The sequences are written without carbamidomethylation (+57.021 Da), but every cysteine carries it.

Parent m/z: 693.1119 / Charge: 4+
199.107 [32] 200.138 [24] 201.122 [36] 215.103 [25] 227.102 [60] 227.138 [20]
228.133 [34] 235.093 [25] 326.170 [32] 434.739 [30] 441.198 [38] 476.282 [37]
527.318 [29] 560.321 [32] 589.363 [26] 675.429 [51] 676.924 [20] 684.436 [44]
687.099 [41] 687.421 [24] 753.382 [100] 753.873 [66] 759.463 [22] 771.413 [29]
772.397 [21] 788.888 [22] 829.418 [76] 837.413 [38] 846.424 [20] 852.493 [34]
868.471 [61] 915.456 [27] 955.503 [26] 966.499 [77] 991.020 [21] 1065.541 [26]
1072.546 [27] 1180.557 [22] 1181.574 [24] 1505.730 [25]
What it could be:
* VDIKAPEVNLNAPEVDVHGPDWNLK - 90%
Calculated mass: 2768.4133 Da
Error: +1.9 ppm
Intensity explained: 38%
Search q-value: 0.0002
Order taken from the database: V1-D2, I3-A5, P6-V8, N9-N11, P13-V15, V17-H18, P20-D21, W22-N23, L24-K25
Assigned peaks:
ion	m/z
b2+	215.103
int. PEV	326.170
int. PEVD	441.198
b5+	527.318
y4+	560.321
y13++	753.382
y6+	772.397
y14++	788.888
y7+	829.418
b23+++	837.413
b8+	852.493
b19-NH3++	991.020
y9+	1065.541
y10+	1180.557
y13+	1505.730

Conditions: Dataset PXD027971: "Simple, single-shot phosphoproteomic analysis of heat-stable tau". Species listed for the study: Macaca mulatta and Rattus norvegicus. Conditions of this sample: material: dorsolateral prefrontal cortex; time: 28.6 years of age; age group: aged; extract: heat-stable fraction, total lysate (unenriched). The digest was prepared with trypsin. Recorded on Q Exactive.